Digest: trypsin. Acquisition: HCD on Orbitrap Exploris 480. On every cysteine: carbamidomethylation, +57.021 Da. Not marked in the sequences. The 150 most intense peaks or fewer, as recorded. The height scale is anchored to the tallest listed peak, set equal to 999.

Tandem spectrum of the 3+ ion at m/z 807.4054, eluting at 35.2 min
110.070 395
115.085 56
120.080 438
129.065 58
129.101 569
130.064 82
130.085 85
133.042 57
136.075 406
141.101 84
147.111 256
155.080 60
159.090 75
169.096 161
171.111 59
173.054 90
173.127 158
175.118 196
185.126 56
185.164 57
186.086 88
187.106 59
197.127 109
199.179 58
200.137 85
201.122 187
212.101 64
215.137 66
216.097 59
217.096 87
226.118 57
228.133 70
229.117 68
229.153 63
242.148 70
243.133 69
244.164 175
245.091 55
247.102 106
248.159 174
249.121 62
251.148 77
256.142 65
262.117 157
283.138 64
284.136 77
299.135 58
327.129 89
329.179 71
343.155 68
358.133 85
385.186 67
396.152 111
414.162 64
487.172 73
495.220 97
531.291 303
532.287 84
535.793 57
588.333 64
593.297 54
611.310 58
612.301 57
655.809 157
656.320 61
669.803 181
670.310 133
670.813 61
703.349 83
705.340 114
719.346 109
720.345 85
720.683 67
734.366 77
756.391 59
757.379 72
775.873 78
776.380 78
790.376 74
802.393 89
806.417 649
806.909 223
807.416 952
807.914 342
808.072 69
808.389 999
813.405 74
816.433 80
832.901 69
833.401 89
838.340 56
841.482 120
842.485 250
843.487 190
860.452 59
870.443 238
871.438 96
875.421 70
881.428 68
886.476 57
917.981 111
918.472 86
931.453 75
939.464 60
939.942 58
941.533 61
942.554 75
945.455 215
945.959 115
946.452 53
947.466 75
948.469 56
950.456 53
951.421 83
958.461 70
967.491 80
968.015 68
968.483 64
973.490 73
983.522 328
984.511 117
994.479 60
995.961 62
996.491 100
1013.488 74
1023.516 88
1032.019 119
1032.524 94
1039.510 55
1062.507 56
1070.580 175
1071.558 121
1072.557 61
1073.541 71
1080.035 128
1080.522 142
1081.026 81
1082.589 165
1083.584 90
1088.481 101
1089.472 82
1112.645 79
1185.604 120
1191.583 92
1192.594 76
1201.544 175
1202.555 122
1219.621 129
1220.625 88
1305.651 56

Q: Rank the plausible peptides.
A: DGGQEVDHLHIHVLGGPQPWTK - confident

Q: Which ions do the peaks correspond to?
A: y(1)-H2O at 129.101, immonium H at 110.070, y(9) at 983.522, y(4) at 531.291, y(1) at 147.111, y(8) at 870.443, b(18)²⁺ at 945.455, b(12)²⁺ at 669.803, b(11) at 1201.544, y(2) at 248.159, y(10) at 1082.589, b(12)²⁺ 13C at 670.310, b(11) 13C at 1202.555, y(18)²⁺ at 1032.019, b(18)²⁺ 13C at 945.959, y(16)²⁺ at 917.981, b(13)²⁺ at 719.346, b(10) at 1088.481, y(18)²⁺ 13C at 1032.524, b(2) at 173.054, y(10) 13C at 1083.584, b(16)²⁺ 13C at 833.401, y(18)-NH3²⁺ at 1023.516, y(1)-NH3 at 130.085, b(4) at 358.133, b(9) at 951.421, b(14)²⁺ 13C at 776.380, b(14)²⁺ at 775.873, immonium W at 159.090, y(7) at 813.405, b(5) at 487.172, internal-LGG at 228.133, b(16)²⁺ at 832.901, b(17)²⁺ at 881.428, internal-PWT at 385.186, internal-GGP at 212.101, internal-GPQ at 283.138, b(12)²⁺ 13C2 at 670.813, y(6) at 756.391, b(8) at 838.340, b(18)²⁺ 13C2 at 946.452

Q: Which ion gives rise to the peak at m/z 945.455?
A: That's b(18)²⁺ at m/z 945.455, in other words the first 18 residues (DGGQEVDHLHIHVLGGPQ), charge 2+.

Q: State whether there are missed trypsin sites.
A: No missed cleavages.